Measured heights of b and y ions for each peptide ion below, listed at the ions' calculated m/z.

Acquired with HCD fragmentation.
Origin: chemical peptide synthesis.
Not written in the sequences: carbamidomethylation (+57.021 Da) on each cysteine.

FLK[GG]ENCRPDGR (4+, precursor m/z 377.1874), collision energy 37
175.119   13 [y(1)]
222.614   3 [y(4)++]
232.140   100 [y(2)]
261.160   4 [b(2)]
300.664   5 [y(5)++]
347.167   6 [y(3)]
380.680   18 [y(6)++]
437.701   28 [y(7)++]
444.220   38 [y(4)]
502.222   47 [y(8)++]
503.298   1 [b(3)]
623.291   3 [y(9)++]

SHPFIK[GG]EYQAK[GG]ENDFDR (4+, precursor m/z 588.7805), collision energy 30
175.119   13 [y(1)]
225.098   100 [b(2)]
290.146   10 [y(2)]
322.151   2 [b(3)]
412.724   4 [b(6)++]
437.214   26 [y(3)]
469.219   11 [b(4)]
477.246   2 [b(7)++]
519.236   9 [y(7)++]
552.241   21 [y(4)]
554.755   11 [y(8)++]
558.777   2 [b(8)++]
582.303   13 [b(5)]
590.940   1 [y(12)+++]
618.784   2 [y(9)++]
622.807   2 [b(9)++]
658.325   2 [b(10)++]
666.284   28 [y(5)]
700.315   7 [y(10)++]
710.008   12 [y(15)+++]
764.837   3 [y(11)++]
779.394   1 [b(11)++]
795.327   27 [y(6)]
824.441   2 [b(6)]
843.915   1 [b(12)++]
885.906   6 [y(12)++]
942.448   3 [y(13)++]
953.484   3 [b(7)]
1015.982   1 [y(14)++]
1037.465   7 [y(7)]
1108.502   8 [y(8)]
1236.560   1 [y(9)]

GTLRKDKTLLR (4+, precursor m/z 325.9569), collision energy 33
159.076   6 [b(2)]
175.119   74 [y(1)]
201.147   3 [y(3)++]
288.203   100 [y(2)]
315.719   2 [y(5)++]
343.889   3 [y(8)+++]
373.232   2 [y(6)++]
381.584   10 [y(9)+++]
401.287   85 [y(3)]
415.266   3 [y(10)+++]
502.335   60 [y(4)]
507.309   4 [b(9)++]
515.330   5 [y(8)++]
556.357   1 [b(5)]
571.872   5 [y(9)++]
630.430   8 [y(5)]
671.383   4 [b(6)]
745.457   3 [y(6)]

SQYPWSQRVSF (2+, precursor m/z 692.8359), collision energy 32
166.086   5 [y(1)]
216.098   76 [b(2)]
253.118   4 [y(2)]
379.161   9 [b(3)]
455.233   1 [y(7)++]
503.759   23 [y(8)++]
508.288   4 [y(4)]
585.291   8 [y(9)++]
636.346   5 [y(5)]
723.378   24 [y(6)]
909.458   20 [y(7)]
1006.510   100 [y(8)]
1033.485   2 [b(8)]
1169.574   22 [y(9)]

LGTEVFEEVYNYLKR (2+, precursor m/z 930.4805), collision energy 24
171.113   2 [b(2)]
175.119   37 [y(1)]
272.160   8 [b(3)]
303.214   19 [y(2)]
401.203   33 [b(4)]
416.298   15 [y(3)]
500.271   39 [b(5)]
579.361   14 [y(4)]
647.340   17 [b(6)]
680.848   14 [y(10)++]
693.404   30 [y(5)]
730.383   20 [y(11)++]
776.383   15 [b(7)]
794.904   22 [y(12)++]
845.428   28 [y(13)++]
856.468   75 [y(6)]
873.938   22 [y(14)++]
905.425   19 [b(8)]
955.536   44 [y(7)]
1004.494   19 [b(9)]
1084.579   51 [y(8)]
1167.557   7 [b(10)]
1213.621   59 [y(9)]
1281.600   4 [b(11)]
1360.690   100 [y(10)]
1444.663   6 [b(12)]
1459.758   18 [y(11)]
1557.747   4 [b(13)]
1588.801   3 [y(12)]
1685.842   3 [b(14)]

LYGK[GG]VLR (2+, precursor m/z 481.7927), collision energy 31
175.119   6 [y(1)]
277.155   6 [b(2)]
288.203   4 [y(2)]
315.208   3 [y(4)++]
334.176   1 [b(3)]
343.719   3 [y(5)++]
387.271   7 [y(3)]
425.251   14 [y(6)++]
629.409   9 [y(4)]
675.382   1 [b(5)]
686.431   100 [y(5)]
849.494   36 [y(6)]